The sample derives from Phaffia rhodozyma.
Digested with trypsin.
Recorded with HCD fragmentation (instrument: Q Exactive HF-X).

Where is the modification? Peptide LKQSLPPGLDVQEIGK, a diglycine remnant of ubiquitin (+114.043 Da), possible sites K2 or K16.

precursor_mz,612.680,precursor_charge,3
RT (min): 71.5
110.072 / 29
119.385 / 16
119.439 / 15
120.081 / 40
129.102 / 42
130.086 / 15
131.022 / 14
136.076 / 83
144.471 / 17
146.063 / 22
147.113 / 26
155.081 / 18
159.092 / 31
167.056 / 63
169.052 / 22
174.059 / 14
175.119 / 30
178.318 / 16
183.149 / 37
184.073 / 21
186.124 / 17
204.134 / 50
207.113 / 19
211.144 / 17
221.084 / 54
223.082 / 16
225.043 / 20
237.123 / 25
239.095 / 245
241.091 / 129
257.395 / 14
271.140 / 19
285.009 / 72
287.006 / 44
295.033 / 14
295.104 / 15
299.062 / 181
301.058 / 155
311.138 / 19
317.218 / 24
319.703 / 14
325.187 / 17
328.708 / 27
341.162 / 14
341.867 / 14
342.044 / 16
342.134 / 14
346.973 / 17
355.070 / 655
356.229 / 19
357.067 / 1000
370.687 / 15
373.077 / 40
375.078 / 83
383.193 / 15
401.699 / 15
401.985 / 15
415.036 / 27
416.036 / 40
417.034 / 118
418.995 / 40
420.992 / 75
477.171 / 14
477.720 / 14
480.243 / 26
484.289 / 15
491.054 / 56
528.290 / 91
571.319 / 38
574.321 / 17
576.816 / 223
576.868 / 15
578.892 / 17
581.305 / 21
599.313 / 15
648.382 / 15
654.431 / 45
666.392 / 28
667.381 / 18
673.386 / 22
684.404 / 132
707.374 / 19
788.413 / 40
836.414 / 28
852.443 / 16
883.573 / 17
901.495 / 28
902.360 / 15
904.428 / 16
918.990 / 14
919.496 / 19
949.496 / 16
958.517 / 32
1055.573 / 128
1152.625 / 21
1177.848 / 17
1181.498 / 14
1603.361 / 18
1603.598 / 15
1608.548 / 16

The modification sits at K2, so the peptide is LK[GG]QSLPPGLDVQEIGK. Agreement with y11(2+) at 576.816, b5 at 684.404 and y10 at 1055.573 is found for K2 but not for K16.

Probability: 0.99
Assignments: y1-H2O = 129.102, y1-NH3 = 130.086, y1 = 147.113, y2-H2O = 186.124, y2 = 204.134, y3 = 317.218, b2 = 356.229, b3 = 484.289, y10(2+) = 528.290, b4 = 571.319, y5 = 574.321, y11(2+) = 576.816, b5-H2O = 666.392, b5-NH3 = 667.381, y6 = 673.386, b5 = 684.404, y7 = 788.413, y8 = 901.495, y9 = 958.517, y10 = 1055.573, y11 = 1152.625